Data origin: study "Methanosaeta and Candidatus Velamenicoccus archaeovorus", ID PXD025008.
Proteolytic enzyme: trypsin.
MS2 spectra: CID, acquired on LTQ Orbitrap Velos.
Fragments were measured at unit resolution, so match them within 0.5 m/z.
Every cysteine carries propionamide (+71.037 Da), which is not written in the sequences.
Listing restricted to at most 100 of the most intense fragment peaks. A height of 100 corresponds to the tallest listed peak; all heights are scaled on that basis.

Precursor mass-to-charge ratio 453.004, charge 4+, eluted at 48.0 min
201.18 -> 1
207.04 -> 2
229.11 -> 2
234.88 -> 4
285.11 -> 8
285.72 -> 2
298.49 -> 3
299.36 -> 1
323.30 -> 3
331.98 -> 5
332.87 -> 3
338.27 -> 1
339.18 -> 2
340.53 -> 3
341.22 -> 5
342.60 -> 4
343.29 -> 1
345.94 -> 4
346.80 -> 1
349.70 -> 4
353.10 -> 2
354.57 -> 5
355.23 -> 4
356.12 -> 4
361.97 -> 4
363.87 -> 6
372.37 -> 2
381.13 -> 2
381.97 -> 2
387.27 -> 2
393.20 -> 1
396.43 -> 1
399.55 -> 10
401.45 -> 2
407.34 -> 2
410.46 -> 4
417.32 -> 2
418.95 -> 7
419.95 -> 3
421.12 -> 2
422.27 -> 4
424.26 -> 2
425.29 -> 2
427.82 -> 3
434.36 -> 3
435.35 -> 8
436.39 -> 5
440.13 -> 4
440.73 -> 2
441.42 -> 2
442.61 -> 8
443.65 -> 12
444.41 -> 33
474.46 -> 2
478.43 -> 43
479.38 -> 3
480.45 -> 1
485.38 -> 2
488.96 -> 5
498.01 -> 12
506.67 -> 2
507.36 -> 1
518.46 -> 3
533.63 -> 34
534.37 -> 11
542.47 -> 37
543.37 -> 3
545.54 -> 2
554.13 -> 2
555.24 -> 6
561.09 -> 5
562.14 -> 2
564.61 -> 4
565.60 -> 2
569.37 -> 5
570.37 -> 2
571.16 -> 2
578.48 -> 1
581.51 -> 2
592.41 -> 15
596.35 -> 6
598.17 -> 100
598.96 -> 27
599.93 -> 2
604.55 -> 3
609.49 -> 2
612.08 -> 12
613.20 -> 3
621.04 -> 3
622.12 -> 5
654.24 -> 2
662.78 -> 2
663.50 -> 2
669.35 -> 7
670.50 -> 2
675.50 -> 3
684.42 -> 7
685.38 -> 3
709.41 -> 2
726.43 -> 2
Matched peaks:
* 478.43 = y8++
* 542.47 = y9++
* 498.01 = b9-H2O++
* 612.08 = b11-H2O++
* 399.55 = y6++ or y10+++
* 442.61 = y7++ or y11+++
* 684.42 = y5
* 569.37 = y4
* 422.27 = y3
* 685.38 = y5 isotope
* 570.37 = y4 isotope
Suggested sequence: QKVEQLQASIDFFKK
Posterior probability: 0.99
PTMs: none; Calculated monoisotopic mass: 1807.9832 Da; Cleavages seen: 5 of 14; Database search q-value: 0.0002; Residues the ladder does not order: Q1-L6, A8-I10, F13-K15